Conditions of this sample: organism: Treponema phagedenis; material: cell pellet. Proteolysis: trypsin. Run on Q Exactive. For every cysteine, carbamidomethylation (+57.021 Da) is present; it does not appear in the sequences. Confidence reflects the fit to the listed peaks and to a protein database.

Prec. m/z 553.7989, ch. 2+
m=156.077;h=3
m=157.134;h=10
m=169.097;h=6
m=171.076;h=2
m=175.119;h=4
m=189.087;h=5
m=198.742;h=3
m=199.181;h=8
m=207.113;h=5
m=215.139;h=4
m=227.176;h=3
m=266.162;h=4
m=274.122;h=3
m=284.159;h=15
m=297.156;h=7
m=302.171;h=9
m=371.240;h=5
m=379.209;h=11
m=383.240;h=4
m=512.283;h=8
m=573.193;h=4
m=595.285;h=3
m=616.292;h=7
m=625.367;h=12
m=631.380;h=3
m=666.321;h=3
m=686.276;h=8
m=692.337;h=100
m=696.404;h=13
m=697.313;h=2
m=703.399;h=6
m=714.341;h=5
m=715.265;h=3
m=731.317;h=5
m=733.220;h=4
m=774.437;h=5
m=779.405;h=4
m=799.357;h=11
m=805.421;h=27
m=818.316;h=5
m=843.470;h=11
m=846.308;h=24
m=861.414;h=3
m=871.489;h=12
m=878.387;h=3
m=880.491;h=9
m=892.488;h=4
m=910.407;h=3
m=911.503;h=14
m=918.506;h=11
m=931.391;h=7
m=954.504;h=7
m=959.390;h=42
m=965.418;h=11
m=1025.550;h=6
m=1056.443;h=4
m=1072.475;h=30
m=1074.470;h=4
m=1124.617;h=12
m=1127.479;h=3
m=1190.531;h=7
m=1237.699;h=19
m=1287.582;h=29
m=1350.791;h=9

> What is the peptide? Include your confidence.
- TSILPTDFGR (firm, 99%)

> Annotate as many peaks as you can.
b2-H2O = 171.076; y1 = 175.119; b2 = 189.087; b3-H2O = 284.159; b3 = 302.171; y3 = 379.209; y5 = 595.285; y6 = 692.337; y7 = 805.421; y8 = 918.506